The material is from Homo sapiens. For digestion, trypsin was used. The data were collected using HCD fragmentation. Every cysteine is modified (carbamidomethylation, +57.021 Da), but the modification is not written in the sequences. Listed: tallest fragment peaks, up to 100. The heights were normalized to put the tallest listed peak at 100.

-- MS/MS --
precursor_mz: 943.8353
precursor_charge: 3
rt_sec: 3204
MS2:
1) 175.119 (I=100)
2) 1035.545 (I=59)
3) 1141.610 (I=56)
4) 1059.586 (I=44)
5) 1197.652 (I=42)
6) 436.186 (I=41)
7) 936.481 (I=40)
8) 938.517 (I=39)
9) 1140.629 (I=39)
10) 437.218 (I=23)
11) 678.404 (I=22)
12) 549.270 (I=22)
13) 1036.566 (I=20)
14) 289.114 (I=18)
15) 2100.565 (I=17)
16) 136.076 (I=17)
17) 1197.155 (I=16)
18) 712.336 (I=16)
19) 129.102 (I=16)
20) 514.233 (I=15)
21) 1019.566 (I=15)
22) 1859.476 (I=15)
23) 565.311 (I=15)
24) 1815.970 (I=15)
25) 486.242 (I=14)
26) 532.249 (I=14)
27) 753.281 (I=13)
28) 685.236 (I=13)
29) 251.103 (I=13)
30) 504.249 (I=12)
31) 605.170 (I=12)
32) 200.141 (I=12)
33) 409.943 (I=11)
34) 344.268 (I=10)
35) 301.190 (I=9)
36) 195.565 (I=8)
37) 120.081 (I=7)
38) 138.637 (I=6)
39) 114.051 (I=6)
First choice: SSNFLYLQVKGEVEAKVEELKFDR selected as M+1
Est. probability: 90%
Molecular formula: C128H202N32O40
Calculated monoisotopic mass: 2827.4756 Da
Intensity explained: 61%
Bonds covered: 11 of 23
Source protein: Protein HTATIP2 (HTATIP2, Q9BUP3)
Species: Homo sapiens
Residues the ladder does not order: S1-N3, L7-Q8, V9-K16, F22-D23
Marked peaks:
120.081: immonium F
136.076: immonium Y
175.119: y(1)
200.141: internal AK
289.114: b(3)
436.186: b(4)
437.218: y(3)
532.249: b(5)-NH3
549.270: b(5)
565.311: y(4)
678.404: y(5)
712.336: b(6)
936.481: y(7)
938.517: y(16)++
1035.545: y(8)
1140.629: y(19)++
1197.155: y(20)++
1197.652: y(20)++ iso1